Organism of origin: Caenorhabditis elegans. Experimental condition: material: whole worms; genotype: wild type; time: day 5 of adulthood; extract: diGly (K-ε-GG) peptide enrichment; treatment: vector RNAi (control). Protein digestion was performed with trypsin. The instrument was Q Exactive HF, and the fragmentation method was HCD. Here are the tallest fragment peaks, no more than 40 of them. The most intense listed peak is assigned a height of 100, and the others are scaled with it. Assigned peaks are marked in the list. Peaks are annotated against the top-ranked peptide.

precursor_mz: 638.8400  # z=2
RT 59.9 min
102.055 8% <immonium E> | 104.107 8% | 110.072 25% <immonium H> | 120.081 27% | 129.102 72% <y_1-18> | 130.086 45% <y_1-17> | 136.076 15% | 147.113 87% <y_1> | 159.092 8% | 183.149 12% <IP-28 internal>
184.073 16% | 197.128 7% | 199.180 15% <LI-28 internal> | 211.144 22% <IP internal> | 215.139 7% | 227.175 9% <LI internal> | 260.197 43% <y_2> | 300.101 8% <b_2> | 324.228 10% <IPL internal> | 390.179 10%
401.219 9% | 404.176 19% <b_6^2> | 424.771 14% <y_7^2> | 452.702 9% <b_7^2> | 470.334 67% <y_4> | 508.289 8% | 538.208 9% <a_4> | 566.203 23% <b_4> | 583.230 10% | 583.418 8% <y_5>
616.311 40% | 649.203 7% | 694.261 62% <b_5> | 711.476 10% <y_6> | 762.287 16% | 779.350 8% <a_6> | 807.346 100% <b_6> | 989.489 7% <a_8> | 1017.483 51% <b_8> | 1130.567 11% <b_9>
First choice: C(nem)AEHQIPLIK
Confidence: confident, 99%
Precursor neutral mass: 1275.665 Da | Residues whose order the peaks leave open: C1-A2